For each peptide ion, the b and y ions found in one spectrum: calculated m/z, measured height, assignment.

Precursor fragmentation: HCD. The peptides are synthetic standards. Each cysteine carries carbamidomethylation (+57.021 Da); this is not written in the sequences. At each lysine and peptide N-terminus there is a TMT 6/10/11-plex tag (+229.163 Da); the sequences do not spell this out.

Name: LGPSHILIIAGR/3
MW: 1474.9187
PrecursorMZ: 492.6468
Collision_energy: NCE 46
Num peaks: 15
175.119 25 y1
232.140 6 y2
303.178 13 y3
343.254 33 b1
361.213 12 b5++
400.276 62 b2
416.262 19 y4
417.755 1 b6++
497.328 9 b3
529.346 24 y5
567.343 9 y11++
584.361 100 b4
642.430 37 y6
721.419 11 b5
755.514 9 y7

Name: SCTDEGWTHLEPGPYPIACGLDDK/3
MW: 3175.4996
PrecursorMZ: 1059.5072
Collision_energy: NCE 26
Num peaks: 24
376.276 15 y1
491.303 8 y2
609.323 8 y9++
652.282 27 b9++
693.307 12 b4
708.824 27 b10++
773.346 100 b11++
776.435 8 y5
816.419 85 y13++
821.872 8 b12++
822.350 8 b5
850.383 8 b13++
880.940 4 y14++
936.466 8 y6
937.482 8 y15++
980.441 19 b15++
1006.011 8 y16++
1007.503 12 y7
1085.509 8 b17++
1166.499 4 b8
1217.640 19 y9
1416.641 4 b10
1545.684 12 b11
1631.830 12 y13

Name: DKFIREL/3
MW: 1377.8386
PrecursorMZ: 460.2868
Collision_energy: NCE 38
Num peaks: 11
132.102 13 y1
261.145 1 y2
345.197 24 b1
351.731 37 b2++
417.246 10 y3
425.265 100 b3++
481.807 50 b4++
517.832 37 y6++
530.330 9 y4
677.398 10 y5
849.523 2 b3

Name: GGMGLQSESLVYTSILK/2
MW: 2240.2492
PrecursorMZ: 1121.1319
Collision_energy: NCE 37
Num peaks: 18
287.192 8 b1
344.213 100 b2
376.276 87 y1
475.254 19 b3
489.360 35 y2
532.275 36 b4
602.444 7 y3
645.359 26 b5
689.476 11 y4
773.418 28 b6
790.524 9 y5
860.450 9 b7
953.587 12 y6
989.492 14 b8
1052.655 3 y7
1076.524 19 b9
1189.608 17 b10
1288.677 13 b11

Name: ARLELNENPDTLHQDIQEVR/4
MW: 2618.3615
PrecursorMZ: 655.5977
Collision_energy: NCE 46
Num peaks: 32
175.119 79 y1
229.158 14 b2++
274.187 96 y2
285.700 2 b3++
301.207 7 b1
350.221 31 b4++
403.230 11 y3
406.763 8 b5++
457.308 6 b2
463.785 44 b6++
512.762 6 y8++
528.306 70 b7++
531.289 15 y4
570.393 1 b3
585.327 100 b8++
633.854 13 b9++
644.373 53 y5
659.339 2 b15+++
691.367 63 b10++
699.435 9 b4
741.891 8 b11++
759.400 27 y6
798.433 1 b12++
812.519 4 b5
887.458 28 y7
926.562 8 b6
1024.517 12 y8
1055.605 11 b7
1137.601 2 y9
1169.648 15 b8
1238.649 1 y10
1381.727 4 b10

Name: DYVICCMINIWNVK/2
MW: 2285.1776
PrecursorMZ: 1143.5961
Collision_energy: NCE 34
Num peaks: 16
345.197 46 b1
376.276 100 y1
475.344 28 y2
508.260 48 b2
589.387 47 y3
607.329 85 b3
720.413 62 b4
775.466 77 y4
880.444 16 b5
888.550 13 y5
1002.593 41 y6
1040.474 17 b6
1246.718 10 y8
1284.599 19 b8
1398.642 18 b9
1566.779 13 y10

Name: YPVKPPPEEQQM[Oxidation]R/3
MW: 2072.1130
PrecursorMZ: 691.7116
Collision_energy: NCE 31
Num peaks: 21
175.119 10 y1
393.234 50 b1
473.810 100 b4++
490.286 2 b2
515.735 3 y8++
522.336 11 b5++
564.261 8 y9++
578.271 4 y4
589.355 6 b3
683.910 12 b8++
707.314 3 y5
742.890 3 y10++
748.432 11 b9++
812.461 7 b10++
840.951 20 y12++
876.490 7 b11++
933.409 4 y7
946.613 12 b4
950.008 3 b12++
1030.462 5 y8
1127.515 16 y9

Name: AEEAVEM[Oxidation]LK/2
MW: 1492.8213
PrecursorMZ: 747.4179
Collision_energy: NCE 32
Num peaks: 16
301.207 52 b1
376.276 100 y1
430.250 70 b2
489.360 40 y2
559.292 91 b3
630.330 88 b4
636.395 22 y3
729.398 97 b5
765.438 25 y4
858.441 94 b6
864.506 13 y5
935.543 20 y6
1005.476 20 b7
1064.586 12 y7
1118.560 16 b8
1193.629 15 y8

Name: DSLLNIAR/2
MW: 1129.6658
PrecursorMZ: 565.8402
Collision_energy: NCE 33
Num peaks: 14
175.119 100 y1
246.156 7 y2
345.197 34 b1
359.240 4 y3
432.229 11 b2
473.283 7 y4
545.313 36 b3
586.367 9 y5
658.397 25 b4
699.451 6 y6
772.440 57 b5
786.483 27 y7
885.524 21 b6
956.561 20 b7

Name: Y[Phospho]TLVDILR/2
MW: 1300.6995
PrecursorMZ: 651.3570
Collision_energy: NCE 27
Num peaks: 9
175.119 42 y1
288.203 11 y2
401.287 100 y3
473.200 7 b1
516.314 12 y4
786.400 19 b4
901.427 85 b5
1014.511 14 b6
1127.595 18 b7